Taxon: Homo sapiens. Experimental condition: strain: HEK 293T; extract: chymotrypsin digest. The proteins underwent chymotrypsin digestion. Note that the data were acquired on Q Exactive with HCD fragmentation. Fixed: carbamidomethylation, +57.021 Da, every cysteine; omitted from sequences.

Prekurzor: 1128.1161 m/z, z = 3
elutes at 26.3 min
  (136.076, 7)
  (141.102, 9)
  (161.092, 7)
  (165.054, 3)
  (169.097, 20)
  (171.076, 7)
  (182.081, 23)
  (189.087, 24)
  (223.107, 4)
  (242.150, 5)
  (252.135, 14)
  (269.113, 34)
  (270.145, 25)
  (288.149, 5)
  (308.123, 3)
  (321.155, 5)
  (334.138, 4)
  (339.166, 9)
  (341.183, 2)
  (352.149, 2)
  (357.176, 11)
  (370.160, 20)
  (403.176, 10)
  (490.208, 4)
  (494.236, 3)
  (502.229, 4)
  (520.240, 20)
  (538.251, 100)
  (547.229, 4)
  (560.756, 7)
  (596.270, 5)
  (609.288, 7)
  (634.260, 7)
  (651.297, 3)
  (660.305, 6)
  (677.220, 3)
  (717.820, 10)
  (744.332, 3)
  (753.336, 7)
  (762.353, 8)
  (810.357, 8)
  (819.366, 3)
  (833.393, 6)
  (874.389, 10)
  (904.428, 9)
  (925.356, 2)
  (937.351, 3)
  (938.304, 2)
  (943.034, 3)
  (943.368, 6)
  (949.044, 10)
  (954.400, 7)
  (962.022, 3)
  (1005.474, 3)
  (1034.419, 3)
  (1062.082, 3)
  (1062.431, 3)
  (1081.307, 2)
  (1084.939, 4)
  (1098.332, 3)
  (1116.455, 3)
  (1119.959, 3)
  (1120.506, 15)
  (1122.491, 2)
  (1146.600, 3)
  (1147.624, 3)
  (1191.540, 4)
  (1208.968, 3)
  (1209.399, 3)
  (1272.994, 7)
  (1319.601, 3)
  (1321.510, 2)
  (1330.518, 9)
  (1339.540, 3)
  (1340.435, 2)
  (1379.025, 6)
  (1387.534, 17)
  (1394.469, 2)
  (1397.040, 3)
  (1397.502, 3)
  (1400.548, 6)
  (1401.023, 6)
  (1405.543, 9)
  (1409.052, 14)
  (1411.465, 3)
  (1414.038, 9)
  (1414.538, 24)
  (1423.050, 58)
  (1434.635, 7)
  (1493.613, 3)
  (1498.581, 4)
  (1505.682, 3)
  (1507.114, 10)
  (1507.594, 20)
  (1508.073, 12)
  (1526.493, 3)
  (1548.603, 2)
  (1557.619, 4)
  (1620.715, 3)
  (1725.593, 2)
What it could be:
1. MRDSGSKAATDAQDANQCCTSCEDNAPATSY | high, 98%
Formula: C129H204N42O57S4
Cleavages seen: 26 of 30
From protein: Transcription intermediary factor 1-beta (TRIM28, Q13263)
Protein positions: 135-165
Organism: Homo sapiens
Observed mass: 3381.326 Da
Interpreted peaks: imm Y (136.076), int. AP-CO (141.102), int. TS-CO (161.092), int. AP (169.097), int. TS-H2O (171.076), y1 (182.081), int. TS (189.087), int. PAT-H2O (252.135), y2 (269.113), int. PAT (270.145), b2 (288.149), int. APAT (341.183), y3-H2O (352.149), int. PATS (357.176), y3 (370.160), b3 (403.176), b4 (490.208), b10-H2O²⁺ (494.236), y5-H2O (520.240), y5 (538.251), b5 (547.229), b11²⁺ (560.756), b12²⁺ (596.270), y6 (609.288), b6 (634.260), b13-H2O²⁺ (651.297), b13²⁺ (660.305), b14²⁺ (717.820), b15²⁺ (753.336), b7 (762.353), b16²⁺ (810.357), b8 (833.393), b17²⁺ (874.389), b9 (904.428), b18²⁺ (954.400), b10 (1005.474), b19²⁺ (1034.419), b20²⁺ (1084.939), b11 (1120.506), b12 (1191.540), b23²⁺ (1272.994), b13 (1319.601), b24-H2O²⁺ (1321.510), b24²⁺ (1330.518), b25-NH3²⁺ (1379.025), b25²⁺ (1387.534), b26-H2O²⁺ (1414.038), b26-NH3²⁺ (1414.538), b26²⁺ (1423.050), b14 (1434.635), b28-NH3²⁺ (1498.581), b29-H2O²⁺ (1548.603), b29²⁺ (1557.619)